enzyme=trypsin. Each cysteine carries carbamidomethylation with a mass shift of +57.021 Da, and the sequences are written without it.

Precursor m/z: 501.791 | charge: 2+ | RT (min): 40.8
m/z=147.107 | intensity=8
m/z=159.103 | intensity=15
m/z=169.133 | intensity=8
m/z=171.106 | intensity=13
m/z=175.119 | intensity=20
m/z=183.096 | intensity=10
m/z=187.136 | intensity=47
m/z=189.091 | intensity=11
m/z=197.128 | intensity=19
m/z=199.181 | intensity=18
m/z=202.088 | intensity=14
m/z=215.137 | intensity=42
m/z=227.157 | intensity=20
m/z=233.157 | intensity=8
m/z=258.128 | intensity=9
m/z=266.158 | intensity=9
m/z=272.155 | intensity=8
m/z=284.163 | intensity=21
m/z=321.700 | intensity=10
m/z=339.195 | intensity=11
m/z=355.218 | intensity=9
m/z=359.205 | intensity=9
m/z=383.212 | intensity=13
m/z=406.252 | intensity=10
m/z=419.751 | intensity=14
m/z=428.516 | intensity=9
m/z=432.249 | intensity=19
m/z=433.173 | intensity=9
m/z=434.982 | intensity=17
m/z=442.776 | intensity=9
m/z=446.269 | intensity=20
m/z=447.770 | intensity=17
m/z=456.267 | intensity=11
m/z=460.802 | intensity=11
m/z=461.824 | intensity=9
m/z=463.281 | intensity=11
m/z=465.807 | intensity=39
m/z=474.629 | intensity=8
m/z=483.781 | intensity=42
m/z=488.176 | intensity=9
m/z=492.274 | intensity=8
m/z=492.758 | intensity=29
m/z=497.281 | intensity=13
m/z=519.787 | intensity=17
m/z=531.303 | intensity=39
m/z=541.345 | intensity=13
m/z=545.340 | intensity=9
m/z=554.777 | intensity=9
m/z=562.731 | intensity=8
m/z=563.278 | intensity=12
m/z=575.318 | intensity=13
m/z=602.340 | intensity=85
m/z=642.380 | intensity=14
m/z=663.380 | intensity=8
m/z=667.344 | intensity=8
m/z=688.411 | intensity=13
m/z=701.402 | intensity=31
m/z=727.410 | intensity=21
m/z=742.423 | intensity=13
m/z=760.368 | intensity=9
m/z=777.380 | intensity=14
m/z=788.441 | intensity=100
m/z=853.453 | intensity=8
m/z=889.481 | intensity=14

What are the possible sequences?
LTSVAVAWR
Conf.: 99%

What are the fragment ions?
175.119 y1 | 197.128 b2-H2O | 215.137 b2 | 266.158 y4 2+ | 284.163 b3-H2O | 531.303 y4 | 602.340 y5 | 642.380 b7 | 701.402 y6 | 788.441 y7 | 889.481 y8

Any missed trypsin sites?
Missed sites: 0.

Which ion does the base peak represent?
The annotation at m/z 788.441 is y7, which stands for the last 7 residues (SVAVAWR), charge 1+.

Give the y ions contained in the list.
y1, y4, y5, y6, y7 and y8.

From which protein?
Uncharacterized protein (TGME49_200460, S8F3X7), residues 141 to 149.